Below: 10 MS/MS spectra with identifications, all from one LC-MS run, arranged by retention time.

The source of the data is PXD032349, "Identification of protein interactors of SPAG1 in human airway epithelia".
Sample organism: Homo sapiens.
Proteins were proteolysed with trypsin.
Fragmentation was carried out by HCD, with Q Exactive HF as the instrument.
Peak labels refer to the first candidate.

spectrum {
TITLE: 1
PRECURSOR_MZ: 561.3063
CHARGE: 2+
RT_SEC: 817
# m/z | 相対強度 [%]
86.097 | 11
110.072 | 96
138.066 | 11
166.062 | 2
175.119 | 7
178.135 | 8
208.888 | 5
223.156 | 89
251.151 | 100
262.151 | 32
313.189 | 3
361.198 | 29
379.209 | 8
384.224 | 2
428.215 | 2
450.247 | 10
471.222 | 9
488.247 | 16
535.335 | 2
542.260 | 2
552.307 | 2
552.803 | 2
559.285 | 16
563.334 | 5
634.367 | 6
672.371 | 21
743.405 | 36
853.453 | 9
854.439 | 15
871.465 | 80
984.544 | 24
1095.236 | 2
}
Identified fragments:
mz,ion
86.097,immonium L/I
110.072,immonium H
175.119,y1
223.156,a2
251.151,b2
262.151,y2
313.189,int(LQA)
361.198,b3-H2O
379.209,b3
384.224,int(QALA)
450.247,b4
471.222,y4-NH3
488.247,y4
535.335,a5
542.260,y5-NH3
552.307,parent-H2O²⁺
552.803,parent-H2O²⁺ iso1
559.285,y5
563.334,b5
634.367,b6
672.371,y6
743.405,y7
853.453,y8-H2O
854.439,y8-NH3
871.465,y8
984.544,y9
Leading candidate: HLQALAPESR, probability 0.99

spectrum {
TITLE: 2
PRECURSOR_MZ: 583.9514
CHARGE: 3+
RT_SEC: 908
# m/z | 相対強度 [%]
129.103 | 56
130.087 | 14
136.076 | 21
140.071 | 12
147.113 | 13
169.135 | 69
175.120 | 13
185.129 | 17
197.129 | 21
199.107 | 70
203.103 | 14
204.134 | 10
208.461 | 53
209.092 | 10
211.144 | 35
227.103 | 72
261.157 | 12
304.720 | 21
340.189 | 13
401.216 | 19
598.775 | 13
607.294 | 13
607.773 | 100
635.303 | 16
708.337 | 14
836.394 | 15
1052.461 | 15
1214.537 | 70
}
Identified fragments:
mz,ion
129.103,y1-H2O
130.087,y1-NH3
147.113,y1
211.144,b2
261.157,y2
340.189,b3
598.775,y12-H2O²⁺
607.773,y12²⁺
635.303,y6
1214.537,y12
Leading candidate: LPEPVPSGSNHSTGENK, probability 0.90

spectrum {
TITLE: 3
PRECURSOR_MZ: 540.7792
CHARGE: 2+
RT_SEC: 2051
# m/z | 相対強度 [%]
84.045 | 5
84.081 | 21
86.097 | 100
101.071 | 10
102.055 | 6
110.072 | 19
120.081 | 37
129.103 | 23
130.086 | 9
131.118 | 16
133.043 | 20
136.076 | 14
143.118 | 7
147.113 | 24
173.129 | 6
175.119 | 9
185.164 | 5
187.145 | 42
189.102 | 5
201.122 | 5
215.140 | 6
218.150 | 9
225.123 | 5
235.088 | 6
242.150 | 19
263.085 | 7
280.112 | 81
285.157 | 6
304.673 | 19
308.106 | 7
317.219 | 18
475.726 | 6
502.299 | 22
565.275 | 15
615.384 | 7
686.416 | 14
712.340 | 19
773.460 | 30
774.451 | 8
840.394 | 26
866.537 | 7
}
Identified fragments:
mz,ion
84.045,immonium Q-NH3
84.081,immonium K-NH3
86.097,immonium L/I
101.071,immonium Q
120.081,immonium F
129.103,y1-H2O
130.086,y1-NH3
133.043,a1
147.113,y1
201.122,y2-NH3
218.150,y2
242.150,int(ALG)
280.112,a2
285.157,int(GQV)
308.106,b2
317.219,y3
502.299,y5
615.384,y6
686.416,y7
773.460,y8
Leading candidate: C[Carbamidomethyl]FSALGQVAK, probability 0.99

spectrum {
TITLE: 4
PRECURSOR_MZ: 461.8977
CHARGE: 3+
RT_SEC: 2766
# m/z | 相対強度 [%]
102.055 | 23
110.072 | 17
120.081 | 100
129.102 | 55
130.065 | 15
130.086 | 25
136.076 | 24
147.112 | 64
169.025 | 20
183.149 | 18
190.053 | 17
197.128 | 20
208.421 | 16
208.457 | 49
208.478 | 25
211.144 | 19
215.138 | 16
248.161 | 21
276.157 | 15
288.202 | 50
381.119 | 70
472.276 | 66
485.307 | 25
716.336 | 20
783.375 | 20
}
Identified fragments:
mz,ion
102.055,immonium E
129.102,y1-H2O
130.086,y1-NH3
147.112,y1
183.149,a2
211.144,b2
276.157,y2
472.276,y4
716.336,y6
783.375,b7
Leading candidate: LPEWAADEPVEK, probability 0.99

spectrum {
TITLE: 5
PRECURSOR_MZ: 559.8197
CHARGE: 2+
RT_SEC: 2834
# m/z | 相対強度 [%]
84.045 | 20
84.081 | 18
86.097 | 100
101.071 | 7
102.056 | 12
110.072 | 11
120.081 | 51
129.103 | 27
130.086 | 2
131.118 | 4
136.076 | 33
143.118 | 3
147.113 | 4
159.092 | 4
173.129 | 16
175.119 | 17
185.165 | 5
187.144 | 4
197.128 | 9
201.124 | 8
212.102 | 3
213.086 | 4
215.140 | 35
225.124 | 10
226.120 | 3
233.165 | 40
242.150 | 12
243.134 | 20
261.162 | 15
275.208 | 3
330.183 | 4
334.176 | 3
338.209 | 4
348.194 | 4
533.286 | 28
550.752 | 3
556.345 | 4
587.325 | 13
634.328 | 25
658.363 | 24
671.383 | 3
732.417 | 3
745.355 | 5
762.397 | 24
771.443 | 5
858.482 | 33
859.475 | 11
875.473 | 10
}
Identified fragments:
mz,ion
84.045,immonium Q-NH3
86.097,immonium L/I
101.071,immonium Q
120.081,immonium F
173.129,int(LS-CO)
175.119,y1
201.124,int(LS)
233.165,a2
242.150,int(QI)
261.162,b2
330.183,b3-H2O
348.194,b3
587.325,y5
658.363,y6
771.443,y7
858.482,y8
Leading candidate: FLSLAGNQIR, probability 0.99

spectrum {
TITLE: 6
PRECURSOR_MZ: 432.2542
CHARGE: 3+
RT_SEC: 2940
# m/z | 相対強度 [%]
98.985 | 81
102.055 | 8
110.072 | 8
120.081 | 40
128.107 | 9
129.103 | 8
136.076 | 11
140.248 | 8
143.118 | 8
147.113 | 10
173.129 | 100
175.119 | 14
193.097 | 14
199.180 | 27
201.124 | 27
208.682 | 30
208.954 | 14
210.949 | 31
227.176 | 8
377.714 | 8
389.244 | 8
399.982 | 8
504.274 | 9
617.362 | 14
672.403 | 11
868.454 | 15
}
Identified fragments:
mz,ion
110.072,immonium H
173.129,a2
175.119,y1
201.124,b2
377.714,y6²⁺
504.274,y4
617.362,y5
Leading candidate: SLIINHLDLTR, probability 0.99

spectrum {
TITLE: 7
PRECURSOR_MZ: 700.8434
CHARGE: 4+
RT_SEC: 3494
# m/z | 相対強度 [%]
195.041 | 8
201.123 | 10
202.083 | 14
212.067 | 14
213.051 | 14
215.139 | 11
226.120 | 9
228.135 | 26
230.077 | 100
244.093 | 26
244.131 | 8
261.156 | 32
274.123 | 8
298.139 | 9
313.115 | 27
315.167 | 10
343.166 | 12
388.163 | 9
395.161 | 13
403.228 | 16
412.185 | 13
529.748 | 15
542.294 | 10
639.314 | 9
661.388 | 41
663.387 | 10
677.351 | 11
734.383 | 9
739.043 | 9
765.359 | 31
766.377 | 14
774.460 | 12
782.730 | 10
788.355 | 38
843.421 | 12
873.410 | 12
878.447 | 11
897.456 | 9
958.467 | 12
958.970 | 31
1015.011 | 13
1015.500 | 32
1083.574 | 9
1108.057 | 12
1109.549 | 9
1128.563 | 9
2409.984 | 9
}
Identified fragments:
mz,ion
201.123,int(LS)
202.083,a2
212.067,b2-H2O
213.051,b2-NH3
215.139,int(IT)
228.135,int(NL)
230.077,b2
244.093,int(NE)
244.131,y2-NH3
261.156,y2
315.167,a3
542.294,y10²⁺
639.314,y17³⁺
661.388,y6
739.043,y20³⁺
843.421,y15²⁺
958.467,y17²⁺
1015.011,y18²⁺
1083.574,y10
1108.057,y20²⁺
Leading candidate: DNLNESVITEEKETDGDHLSSLLNK, probability 0.90

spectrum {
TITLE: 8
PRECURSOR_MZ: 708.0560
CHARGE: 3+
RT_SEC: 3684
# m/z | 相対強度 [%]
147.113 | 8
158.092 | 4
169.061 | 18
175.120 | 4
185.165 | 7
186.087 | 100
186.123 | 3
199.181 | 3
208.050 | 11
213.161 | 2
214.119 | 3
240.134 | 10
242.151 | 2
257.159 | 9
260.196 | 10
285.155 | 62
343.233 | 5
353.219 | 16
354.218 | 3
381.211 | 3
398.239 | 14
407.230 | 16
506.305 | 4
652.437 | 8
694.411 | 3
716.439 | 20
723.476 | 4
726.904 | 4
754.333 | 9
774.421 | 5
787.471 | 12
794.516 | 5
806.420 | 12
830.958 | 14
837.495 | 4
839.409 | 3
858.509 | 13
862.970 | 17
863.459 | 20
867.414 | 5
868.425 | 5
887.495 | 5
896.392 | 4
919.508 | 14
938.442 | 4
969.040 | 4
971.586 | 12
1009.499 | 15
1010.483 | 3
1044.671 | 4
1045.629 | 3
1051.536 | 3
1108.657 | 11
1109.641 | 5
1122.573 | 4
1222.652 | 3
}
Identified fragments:
mz,ion
147.113,y1
158.092,a2
169.061,b2-NH3
185.165,int(VI-CO)
186.087,b2
186.123,int(NV-CO)
213.161,int(VI)
214.119,int(NV)
240.134,int(AAP)
257.159,a3
260.196,y2
285.155,b3
343.233,y3-CH4SO
353.219,int(LAAP)
381.211,b4-NH3
398.239,b4
407.230,y3
506.305,y4
652.437,y6-CH4SO
716.439,y6
723.476,y7-CH4SO
774.421,y14-CH4SO²⁺
787.471,y7
794.516,y8-CH4SO
806.420,y14²⁺
830.958,y15-CH4SO²⁺
858.509,y8
862.970,y15²⁺
868.425,b8-H2O
919.508,y16²⁺
969.040,y17²⁺
971.586,y9
1108.657,y10
Leading candidate: ANVILC[Carbamidomethyl]SQQHLAAPLVM[Oxidation]LK, probability 0.99

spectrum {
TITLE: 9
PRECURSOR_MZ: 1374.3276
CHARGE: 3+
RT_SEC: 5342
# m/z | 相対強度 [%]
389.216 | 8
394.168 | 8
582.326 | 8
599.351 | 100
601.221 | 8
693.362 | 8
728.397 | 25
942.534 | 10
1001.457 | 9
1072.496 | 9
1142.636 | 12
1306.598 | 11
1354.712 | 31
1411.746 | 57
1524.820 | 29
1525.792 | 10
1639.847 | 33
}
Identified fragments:
mz,ion
389.216,y3
582.326,y5-NH3
599.351,y5
601.221,b5-H2O
728.397,y6
942.534,y8
1001.457,b8
1072.496,b9
1142.636,y10
1306.598,b11
1354.712,y12
1411.746,y13
1524.820,y14
1639.847,y15
Leading candidate: [Acetyl]-M[Oxidation]EDGKPVWAPHPTDGFQM[Oxidation]GNIVDIGPDSLTIEPLNQK, probability 0.90

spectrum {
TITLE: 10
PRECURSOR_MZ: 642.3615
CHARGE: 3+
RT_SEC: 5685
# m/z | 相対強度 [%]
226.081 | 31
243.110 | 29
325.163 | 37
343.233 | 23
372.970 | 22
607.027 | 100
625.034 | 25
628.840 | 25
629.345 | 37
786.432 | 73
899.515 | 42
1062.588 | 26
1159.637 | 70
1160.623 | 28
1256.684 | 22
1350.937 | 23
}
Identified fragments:
mz,ion
226.081,b2-NH3
243.110,b2
628.840,y10²⁺
629.345,y10²⁺ iso1
786.432,y6
899.515,y7
1062.588,y8
1159.637,y9
1256.684,y10
Leading candidate: NQLSLLPPYIC[Carbamidomethyl]QLPLR, probability 0.90